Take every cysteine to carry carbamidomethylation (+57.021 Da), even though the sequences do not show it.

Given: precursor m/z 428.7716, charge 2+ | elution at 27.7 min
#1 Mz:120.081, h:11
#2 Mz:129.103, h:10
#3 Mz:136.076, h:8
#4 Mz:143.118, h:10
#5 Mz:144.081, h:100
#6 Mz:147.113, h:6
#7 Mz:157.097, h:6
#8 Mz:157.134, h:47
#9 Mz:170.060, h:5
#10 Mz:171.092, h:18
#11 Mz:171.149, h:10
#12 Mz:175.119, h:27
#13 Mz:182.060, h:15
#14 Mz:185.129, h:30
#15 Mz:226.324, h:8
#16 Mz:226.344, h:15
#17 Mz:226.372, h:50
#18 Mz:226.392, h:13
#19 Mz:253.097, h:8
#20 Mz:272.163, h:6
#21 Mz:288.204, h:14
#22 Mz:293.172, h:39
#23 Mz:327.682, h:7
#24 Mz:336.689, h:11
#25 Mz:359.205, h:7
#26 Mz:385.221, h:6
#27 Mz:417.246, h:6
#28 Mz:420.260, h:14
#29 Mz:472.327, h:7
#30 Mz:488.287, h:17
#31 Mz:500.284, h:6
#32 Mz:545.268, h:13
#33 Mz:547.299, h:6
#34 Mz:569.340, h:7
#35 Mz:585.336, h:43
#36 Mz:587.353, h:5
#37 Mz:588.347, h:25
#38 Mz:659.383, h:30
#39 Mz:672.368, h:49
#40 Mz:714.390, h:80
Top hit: RLDIALR
Posterior probability: 80%
Not ruled out: RLIGELR [10%]
Another sequence also explains some of the peaks.
Precursor neutral mass: 855.529 Da
Matched peaks (first sequence): 175.119 (y1), 288.204 (y2), 385.221 (b3), 420.260 (parent-NH3++), 472.327 (y4), 569.340 (b5), 587.353 (y5)
Apparently also in the isolation window: ALSPAELR (2+), giving 185.129 (b2), 272.163 (b3), 417.246 (y3), 488.287 (y4), 585.336 (y5), 672.368 (y6)

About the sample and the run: In terms of species, the sample is from Homo sapiens. The study tests whether a molecular glue-based PROTAC (CV2a), linking a 14-3-3/ERα stabilizer to a VHL ligand, stabilizes the 14-3-3/ERα complex in cells. MCF7 cells were treated with vehicle (DMSO) or 10 µM CV2a for 6 or 24 h, and endogenous 14-3-3 was immunoprecipitated and its interactors were profiled by label-free LC-MS/MS. Sample conditions: strain: MCF7; material: cells; extract: pan-14-3-3 immunoprecipitation. Proteins were cut into peptides with trypsin. Which instrument and fragmentation? Orbitrap Exploris 480 and HCD.